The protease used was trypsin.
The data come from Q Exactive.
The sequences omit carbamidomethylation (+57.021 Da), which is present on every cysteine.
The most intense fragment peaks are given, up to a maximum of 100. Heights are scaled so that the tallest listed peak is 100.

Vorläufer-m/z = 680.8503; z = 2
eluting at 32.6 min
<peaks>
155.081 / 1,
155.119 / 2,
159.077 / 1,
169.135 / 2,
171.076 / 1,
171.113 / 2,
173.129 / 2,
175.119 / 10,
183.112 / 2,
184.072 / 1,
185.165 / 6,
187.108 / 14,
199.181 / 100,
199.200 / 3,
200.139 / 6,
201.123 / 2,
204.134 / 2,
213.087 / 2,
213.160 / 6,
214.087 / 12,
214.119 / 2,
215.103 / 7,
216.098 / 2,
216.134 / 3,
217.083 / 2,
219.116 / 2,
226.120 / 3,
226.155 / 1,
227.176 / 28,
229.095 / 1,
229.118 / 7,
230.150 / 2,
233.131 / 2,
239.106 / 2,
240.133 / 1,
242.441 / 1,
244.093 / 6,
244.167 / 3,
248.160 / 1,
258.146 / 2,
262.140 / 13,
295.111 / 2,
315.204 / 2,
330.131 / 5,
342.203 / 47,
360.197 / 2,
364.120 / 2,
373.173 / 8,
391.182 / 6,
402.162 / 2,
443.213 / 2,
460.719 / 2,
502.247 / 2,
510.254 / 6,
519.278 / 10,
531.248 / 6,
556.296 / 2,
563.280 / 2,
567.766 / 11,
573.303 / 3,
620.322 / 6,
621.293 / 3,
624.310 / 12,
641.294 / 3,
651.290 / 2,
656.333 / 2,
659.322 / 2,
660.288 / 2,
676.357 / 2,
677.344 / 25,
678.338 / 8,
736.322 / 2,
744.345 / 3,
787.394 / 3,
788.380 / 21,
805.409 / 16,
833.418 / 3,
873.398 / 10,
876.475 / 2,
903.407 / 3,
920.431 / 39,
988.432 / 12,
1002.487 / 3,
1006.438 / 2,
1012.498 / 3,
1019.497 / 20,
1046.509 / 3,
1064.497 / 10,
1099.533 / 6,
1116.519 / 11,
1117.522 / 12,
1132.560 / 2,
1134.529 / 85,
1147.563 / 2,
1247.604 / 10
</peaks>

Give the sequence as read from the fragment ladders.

Neutral mass 1359.686 Da (precursor m/z 680.8503, 2+).

The y ions, taken from the C-terminus, build up from water plus a proton (19.018):
y2 262.140: +243.122 = possibly D + K, or R + S
y3 391.182: +129.042 = E
y4 519.278: +128.096 = K
y5 620.322: +101.044 = T
y6 677.344: +57.022 = G
y7 805.409: +128.065 = Q
y8 920.431: +115.022 = D
y9 1019.497: +99.066 = V
y10 1134.529: +115.032 = D
y11 1247.604: +113.075 = L/I
Remainder from the last y ion to MH+: 113.09 = L/I

b series read N-terminus first; origin at a proton (1.007):
b2 227.176: +226.169 = tentatively L/I + L/I
b3 342.203: +115.027 = D
b5 556.296: +214.093 = possibly D + V

Sequence with mass gaps: LLDVDQGTKE<gap 243.122>. Mass does not tell L from I, so L stands for either.

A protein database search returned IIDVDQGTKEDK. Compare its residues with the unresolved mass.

243.122 Da is DK, whose residues add up to 243.122.
Calculated mass 1359.688 Da; observed 1359.686 Da.

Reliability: firm, 99%
Peak identities: 262.140 y2 +DK, 391.182 y3 +E, 519.278 y4 +K, 620.322 y5 +T, 677.344 y6 +G, 805.409 y7 +Q, 920.431 y8 +D, 460.719 y8^2, 1019.497 y9 +V, 510.254 y9^2, 1134.529 y10 +D, 567.766 y10^2, 1247.604 y11 +I, 624.310 y11^2, 227.176 b2 +II, 342.203 b3 +D, 556.296 b5 +VD, 373.173 y3-H2O, 502.247 y4-NH3, 787.394 y7-H2O, 788.380 y7-NH3, 903.407 y8-NH3, 1002.487 y9-NH3, 1116.519 y10-H2O, 199.181 a2, 159.077 int GT, 187.108 int DV-CO, 201.123 int ID-CO, 215.103 int DV, 216.098 int DQ-CO, 229.118 int ID, 230.150 int TK, 240.133 int KE-H2O, 244.093 int DQ, 258.146 int KE, 330.131 int DVD, 402.162 int DQGT, 443.213 int IDVD, 1117.522 y10-H2O+i